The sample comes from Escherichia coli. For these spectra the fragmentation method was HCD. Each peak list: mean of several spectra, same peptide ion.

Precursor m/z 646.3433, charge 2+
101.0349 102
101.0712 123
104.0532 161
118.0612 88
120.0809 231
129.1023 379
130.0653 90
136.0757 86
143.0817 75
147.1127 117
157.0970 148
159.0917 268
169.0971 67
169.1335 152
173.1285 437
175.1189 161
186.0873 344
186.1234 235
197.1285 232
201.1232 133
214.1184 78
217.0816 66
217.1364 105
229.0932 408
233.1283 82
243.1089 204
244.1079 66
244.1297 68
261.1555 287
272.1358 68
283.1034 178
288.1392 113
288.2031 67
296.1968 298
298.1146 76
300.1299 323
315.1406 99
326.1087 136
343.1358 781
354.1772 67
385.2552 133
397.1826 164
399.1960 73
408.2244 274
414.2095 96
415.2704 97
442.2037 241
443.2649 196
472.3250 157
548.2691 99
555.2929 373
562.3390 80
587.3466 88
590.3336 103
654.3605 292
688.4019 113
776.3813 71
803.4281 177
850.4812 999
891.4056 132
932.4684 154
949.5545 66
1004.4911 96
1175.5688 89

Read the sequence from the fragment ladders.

The precursor, m/z 646.3433 with charge state 2+, has neutral mass 1290.672 Da.

y ions, from the C-terminus, starting at water plus a proton (19.018):
y1 147.1127: +128.0949 = K
y2 261.1555: +114.0428 = N
y3 408.2244: +147.0689 = F
y4 555.2929: +147.0685 = F
y5 654.3605: +99.0676 = V
y7 850.4812: +196.1207 = a gap that could be P + V
y8 949.5545: +99.0733 = V
The gap from the last y ion to the whole peptide (MH+) is 342.12, which corresponds to an unresolved gap

b series, read from the N-terminus, starting from a proton (1.007):
b1 101.0349: +100.0276 = G with the terminal +43.01
b2 229.0932: +128.0583 = Q
b3 343.1358: +114.0426 = N
b4 442.2037: +99.0679 = V

Putting the steps together: [Carbamyl]-GQNV<196.1207>VFFNK. This is not a full sequence.

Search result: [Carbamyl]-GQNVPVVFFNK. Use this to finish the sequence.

196.1207 Da is PV, whose residues add up to 196.121.
Whole peptide: calculated 1290.672 Da, measured 1290.672.

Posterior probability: 99%
Annotated peaks:
- b1, 101.0349
- Q immonium, 101.0712
- F immonium, 120.0809
- y1-H2O, 129.1023
- y1, 147.1127
- b2, 229.0932
- y2-NH3, 244.1297
- y2, 261.1555
- int(VPV), 296.1968
- a3, 315.1406
- b3-NH3, 326.1087
- b3, 343.1358
- y3, 408.2244
- a4, 414.2095
- b4, 442.2037
- int(PVVF), 443.2649
- y4, 555.2929
- int(PVVFF), 590.3336
- y5, 654.3605
- y7, 850.4812
- y8, 949.5545